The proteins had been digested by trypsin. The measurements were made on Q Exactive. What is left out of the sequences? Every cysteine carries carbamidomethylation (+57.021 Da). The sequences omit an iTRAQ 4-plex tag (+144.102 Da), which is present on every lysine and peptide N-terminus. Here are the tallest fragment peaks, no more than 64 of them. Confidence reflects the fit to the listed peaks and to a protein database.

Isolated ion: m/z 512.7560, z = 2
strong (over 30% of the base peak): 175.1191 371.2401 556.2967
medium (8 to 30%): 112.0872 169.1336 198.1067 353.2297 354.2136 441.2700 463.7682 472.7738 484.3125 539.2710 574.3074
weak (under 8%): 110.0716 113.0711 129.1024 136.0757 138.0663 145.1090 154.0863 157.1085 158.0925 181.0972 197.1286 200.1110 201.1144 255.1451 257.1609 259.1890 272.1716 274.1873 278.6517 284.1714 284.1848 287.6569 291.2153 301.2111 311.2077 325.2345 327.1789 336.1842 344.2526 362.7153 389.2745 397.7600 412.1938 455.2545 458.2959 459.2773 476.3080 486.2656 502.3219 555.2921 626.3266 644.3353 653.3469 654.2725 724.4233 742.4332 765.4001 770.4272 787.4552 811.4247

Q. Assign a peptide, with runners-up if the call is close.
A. RAS[Phospho]DPVR (prob. 99%)

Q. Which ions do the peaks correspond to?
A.
371.2401	y3+
175.1191	y1+
556.2967	b4-H3PO4+
463.7682	precursor-H3PO4++
354.2136	y3-NH3+
169.1336	internal PV-CO
112.0872	R-NH3 immonium
353.2297	y3-H2O+
441.2700	b3-H3PO4+
197.1286	internal PV
278.6517	b4-H3PO4++
158.0925	y1-NH3+
626.3266	y6-H3PO4+
257.1609	y2-NH3+
654.2725	b4+
145.1090	cleaved tag
327.1789	b5-H3PO4++
157.1085	y1-H2O+
555.2921	y5-H3PO4+
344.2526	a2+
301.2111	b1+
274.1873	y2+
486.2656	y4+
653.3469	b5-H3PO4+